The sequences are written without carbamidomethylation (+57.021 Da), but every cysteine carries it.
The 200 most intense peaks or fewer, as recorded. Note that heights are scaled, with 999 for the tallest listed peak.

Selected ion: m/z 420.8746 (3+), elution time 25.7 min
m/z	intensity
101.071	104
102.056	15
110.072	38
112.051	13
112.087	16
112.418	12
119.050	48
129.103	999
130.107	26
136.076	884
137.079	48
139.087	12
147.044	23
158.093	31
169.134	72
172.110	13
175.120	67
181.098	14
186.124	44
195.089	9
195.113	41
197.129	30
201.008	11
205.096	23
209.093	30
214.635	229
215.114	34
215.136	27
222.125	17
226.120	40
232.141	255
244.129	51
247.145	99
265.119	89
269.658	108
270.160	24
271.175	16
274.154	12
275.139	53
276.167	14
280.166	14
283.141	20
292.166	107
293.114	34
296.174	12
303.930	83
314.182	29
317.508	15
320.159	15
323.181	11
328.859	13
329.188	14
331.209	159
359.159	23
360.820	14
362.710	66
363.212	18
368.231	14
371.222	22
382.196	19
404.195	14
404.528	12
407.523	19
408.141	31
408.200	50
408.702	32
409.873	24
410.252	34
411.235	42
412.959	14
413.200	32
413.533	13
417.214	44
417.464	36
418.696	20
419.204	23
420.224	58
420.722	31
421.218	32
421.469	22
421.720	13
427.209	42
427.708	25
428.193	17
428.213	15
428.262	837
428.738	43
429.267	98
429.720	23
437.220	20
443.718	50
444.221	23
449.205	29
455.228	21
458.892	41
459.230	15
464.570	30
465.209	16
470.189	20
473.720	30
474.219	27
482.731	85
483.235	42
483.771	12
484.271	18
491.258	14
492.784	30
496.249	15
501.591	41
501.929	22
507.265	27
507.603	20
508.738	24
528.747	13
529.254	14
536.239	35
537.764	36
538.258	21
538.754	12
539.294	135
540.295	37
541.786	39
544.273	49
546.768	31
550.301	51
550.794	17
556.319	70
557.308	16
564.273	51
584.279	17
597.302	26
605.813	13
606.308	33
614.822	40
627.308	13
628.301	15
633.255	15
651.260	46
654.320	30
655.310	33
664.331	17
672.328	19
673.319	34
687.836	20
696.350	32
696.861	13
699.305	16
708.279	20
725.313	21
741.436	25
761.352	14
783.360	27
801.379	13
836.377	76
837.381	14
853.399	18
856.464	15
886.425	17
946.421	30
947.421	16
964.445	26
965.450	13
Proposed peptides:
- CKNNRCPVGR, probability 75%
- another sequence or form, probability 25%
Precursor neutral mass: 1259.602 Da
Peak annotations: 175.120 y(1)+, 232.141 y(2)+, 331.209 y(3)+, 428.262 y(4)+, 214.635 y(4)++, 429.720 y(7)++, 550.794 y(9)++, 673.319 b(5)+, 158.093 y(1)-NH3+, 215.114 y(2)-NH3+, 314.182 y(3)-NH3+, 410.252 y(4)-H2O+, 411.235 y(4)-NH3+, 655.310 b(5)-H2O+, 112.087 Imm-R-NH3, 215.136 y(4)++ isotope, 429.267 y(4)+ isotope

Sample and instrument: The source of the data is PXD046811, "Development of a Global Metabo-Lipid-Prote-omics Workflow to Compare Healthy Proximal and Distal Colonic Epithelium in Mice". The biological source of the sample is Mus musculus. The sample: genotype: wild type; health: healthy. The digestion used trypsin. Fragment spectra were generated by HCD and measured on Q Exactive HF-X.